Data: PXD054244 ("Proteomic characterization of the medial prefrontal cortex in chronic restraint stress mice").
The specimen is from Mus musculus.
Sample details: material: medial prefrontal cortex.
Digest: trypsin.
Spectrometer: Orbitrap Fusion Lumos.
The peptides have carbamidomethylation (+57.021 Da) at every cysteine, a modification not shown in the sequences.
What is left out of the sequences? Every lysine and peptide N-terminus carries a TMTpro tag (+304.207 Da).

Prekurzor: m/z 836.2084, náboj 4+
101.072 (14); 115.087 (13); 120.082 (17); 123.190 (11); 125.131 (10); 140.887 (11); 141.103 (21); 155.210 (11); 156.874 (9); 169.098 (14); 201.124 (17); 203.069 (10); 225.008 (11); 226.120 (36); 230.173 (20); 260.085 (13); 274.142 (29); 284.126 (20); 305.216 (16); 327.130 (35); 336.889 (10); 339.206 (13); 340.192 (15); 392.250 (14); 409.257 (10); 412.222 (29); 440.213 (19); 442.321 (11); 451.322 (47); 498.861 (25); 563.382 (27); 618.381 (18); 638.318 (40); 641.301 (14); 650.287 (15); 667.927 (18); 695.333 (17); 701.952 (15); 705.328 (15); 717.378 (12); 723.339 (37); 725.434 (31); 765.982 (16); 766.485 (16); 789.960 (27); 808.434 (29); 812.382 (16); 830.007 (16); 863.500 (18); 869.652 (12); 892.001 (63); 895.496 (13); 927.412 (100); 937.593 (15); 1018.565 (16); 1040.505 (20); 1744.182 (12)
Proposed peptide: SMDSSDLSDGAVTLQEYLELKK
Match confidence: firm, 99%
PTMs: only the fixed ones
Chemical formula: C127[13C]21H244N28[15N]6O49S
Monoisotopic mass: 3340.7894 Da
Precursor mass error: +4.5 ppm
Matched intensity: 32%
Bonds covered: 11 of 21
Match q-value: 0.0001
Organism: Mus musculus
Fragment matches: 101.072 immonium Q, 305.216 cleaved tag, 392.250 b1, 442.321 y2++, 451.322 y1, 498.861 y3++, 563.382 y4++, 638.318 b3, 765.982 y7++, 766.485 y7++ iso1, 812.382 b5, 830.007 y8++, 927.412 b6, 1040.505 b7